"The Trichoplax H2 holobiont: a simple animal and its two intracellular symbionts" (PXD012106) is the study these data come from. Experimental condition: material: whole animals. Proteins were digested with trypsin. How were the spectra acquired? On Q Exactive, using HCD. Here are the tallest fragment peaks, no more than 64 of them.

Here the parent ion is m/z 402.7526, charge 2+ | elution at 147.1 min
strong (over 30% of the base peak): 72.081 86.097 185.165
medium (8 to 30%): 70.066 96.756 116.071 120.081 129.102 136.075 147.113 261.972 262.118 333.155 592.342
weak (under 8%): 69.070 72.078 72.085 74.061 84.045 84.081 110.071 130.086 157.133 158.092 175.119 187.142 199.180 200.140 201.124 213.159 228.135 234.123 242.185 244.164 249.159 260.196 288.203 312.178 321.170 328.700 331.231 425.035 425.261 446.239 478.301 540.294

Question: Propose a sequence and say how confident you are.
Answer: VINFALK (near certain)

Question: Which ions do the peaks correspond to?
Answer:
86.097  Imm-L/I
72.081  Imm-V
185.165  a2
333.155  internal-NFA
592.342  y5
120.081  Imm-F
129.102  y1-H2O
147.113  y1
262.118  internal-NF
213.159  b2
260.196  y2
331.231  y3
84.081  Imm-K-NH3
130.086  y1-NH3
478.301  y4
446.239  internal-INFA
234.123  internal-NF-CO
228.135  internal-IN
200.140  internal-IN-CO
242.185  y2-H2O